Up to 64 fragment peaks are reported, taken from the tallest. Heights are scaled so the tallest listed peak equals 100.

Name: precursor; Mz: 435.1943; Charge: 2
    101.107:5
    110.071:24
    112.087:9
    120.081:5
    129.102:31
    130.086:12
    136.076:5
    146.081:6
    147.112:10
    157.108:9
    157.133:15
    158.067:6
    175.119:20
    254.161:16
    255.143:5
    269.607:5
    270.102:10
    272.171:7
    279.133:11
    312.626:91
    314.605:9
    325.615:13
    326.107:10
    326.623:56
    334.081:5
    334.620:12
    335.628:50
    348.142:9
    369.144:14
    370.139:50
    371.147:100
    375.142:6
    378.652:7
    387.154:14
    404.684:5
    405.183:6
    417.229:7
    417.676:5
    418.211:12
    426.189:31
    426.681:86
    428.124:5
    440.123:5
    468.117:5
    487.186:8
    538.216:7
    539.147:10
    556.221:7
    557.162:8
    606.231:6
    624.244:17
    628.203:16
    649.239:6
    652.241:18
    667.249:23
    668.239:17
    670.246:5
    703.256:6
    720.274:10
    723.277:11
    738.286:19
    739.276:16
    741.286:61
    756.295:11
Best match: LAEYHAK, carrying a calcium ion in place of two protons (+37.947 Da) at an undetermined site (medium)
Ion assignments: 147.112 [y1], 756.295 [y6], 378.652 [y6 2+], 652.241 [b5], 326.623 [b5 2+], 723.277 [b6], 129.102 [y1-H2O], 130.086 [y1-NH3], 667.249 [y5-H2O], 668.239 [y5-NH3], 334.620 [y5-NH3 2+], 738.286 [y6-H2O], 739.276 [y6-NH3], 370.139 [y6-NH3 2+], 157.133 [a2], 624.244 [a5], 426.189 [p-H2O 2+], 426.681 [p-NH3 2+], 468.117 [internal E(+37.95)YH], 101.107 [immonium K], 110.071 [immonium H], 136.076 [immonium Y]

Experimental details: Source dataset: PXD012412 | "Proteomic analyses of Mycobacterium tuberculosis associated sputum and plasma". The study covers Mycobacterium tuberculosis and Homo sapiens. Digestion enzyme: trypsin. MS/MS on Q Exactive, fragmentation by HCD.